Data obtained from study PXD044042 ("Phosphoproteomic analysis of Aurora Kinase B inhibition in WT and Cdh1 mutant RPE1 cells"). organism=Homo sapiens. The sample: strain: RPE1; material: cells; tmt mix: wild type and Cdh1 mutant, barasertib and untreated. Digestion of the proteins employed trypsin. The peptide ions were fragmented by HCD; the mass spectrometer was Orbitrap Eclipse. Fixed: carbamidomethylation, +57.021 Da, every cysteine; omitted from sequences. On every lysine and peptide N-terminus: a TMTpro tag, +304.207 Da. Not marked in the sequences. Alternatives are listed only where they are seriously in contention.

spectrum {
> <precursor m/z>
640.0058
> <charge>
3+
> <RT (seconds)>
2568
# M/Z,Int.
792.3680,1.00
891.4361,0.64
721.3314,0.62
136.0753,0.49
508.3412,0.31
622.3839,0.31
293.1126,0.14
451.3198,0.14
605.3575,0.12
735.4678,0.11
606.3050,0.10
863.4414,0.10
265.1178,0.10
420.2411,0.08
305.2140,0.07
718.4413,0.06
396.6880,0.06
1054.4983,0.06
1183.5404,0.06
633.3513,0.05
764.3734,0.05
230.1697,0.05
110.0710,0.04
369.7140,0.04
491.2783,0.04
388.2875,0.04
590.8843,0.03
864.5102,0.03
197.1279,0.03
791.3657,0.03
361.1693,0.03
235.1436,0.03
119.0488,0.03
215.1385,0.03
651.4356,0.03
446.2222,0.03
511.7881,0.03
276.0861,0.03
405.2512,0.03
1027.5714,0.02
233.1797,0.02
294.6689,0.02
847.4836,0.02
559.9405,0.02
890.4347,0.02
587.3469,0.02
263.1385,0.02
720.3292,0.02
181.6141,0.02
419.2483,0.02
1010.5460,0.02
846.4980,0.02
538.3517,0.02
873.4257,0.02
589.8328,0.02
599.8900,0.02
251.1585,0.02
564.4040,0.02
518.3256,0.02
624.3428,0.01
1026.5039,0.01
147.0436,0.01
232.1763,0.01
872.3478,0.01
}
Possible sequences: {"DADDAVYELNGK": 0.99}
Elemental formula: C71[13C]14H134N16[15N]4O29
Mass error: -1.1 ppm
Share of listed intensity explained: 84%
Backbone bonds with an ion: 11 of 11
Observed mass: 1916.996 Da
Order not shown by the fragments: none
Interpreted peaks:
136.0753  Imm-Y
235.1436  VY-CO internal
263.1385  VY internal
265.1178  YE-CO internal
293.1126  YE internal
305.2140  cleaved tag
420.2411  b1
451.3198  y1
491.2783  b2
508.3412  y2
605.3575  y3-NH3
606.3050  b3
622.3839  y3
718.4413  y4-NH3
721.3314  b4
735.4678  y4
764.3734  a5
792.3680  b5
846.4980  y5-H2O
847.4836  y5-NH3
863.4414  a6
864.5102  y5
873.4257  b6-H2O
891.4361  b6
1010.5460  y6-NH3
1026.5039  a7
1027.5714  y6
1054.4983  b7
1183.5404  b8